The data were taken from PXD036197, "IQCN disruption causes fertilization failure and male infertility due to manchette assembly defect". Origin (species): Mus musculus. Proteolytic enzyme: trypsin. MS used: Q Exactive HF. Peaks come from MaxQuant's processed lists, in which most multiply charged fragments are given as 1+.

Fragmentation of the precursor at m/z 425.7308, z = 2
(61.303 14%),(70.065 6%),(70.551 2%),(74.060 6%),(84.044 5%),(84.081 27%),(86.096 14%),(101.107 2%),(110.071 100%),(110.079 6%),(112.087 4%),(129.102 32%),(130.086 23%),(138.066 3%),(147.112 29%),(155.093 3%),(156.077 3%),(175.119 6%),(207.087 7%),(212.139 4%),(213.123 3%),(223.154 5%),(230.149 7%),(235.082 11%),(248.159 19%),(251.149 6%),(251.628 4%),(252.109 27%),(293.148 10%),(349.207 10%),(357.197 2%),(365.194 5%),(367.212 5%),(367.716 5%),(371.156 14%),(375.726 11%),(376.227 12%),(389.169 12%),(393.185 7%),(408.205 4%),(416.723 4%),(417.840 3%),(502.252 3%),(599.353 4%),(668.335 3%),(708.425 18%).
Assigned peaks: 147.112 = y1 | 248.159 = y2 | 349.207 = y3 | 599.353 = y5 | 357.197 = y6(2+) | 252.109 = b2 | 389.169 = b3 | 502.252 = b4 | 251.628 = b4(2+) | 129.102 = y1-H2O | 130.086 = y1-NH3 | 230.149 = y2-H2O | 235.082 = b2-NH3 | 371.156 = b3-H2O | 293.148 = b5-H2O(2+) | 416.723 = prec-H2O(2+) | 223.154 = int HL-CO | 251.149 = int HL | 365.194 = int NHL | 74.060 = Imm-T | 84.081 = Imm-K-NH3 | 86.096 = Imm-L/I | 101.107 = Imm-K | 110.071 = Imm-H
Interpretation: HNHLTTK 99%
PTMs: none
Molecular formula: C36H59N13O11
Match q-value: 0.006
Order not fixed by the main ion series: none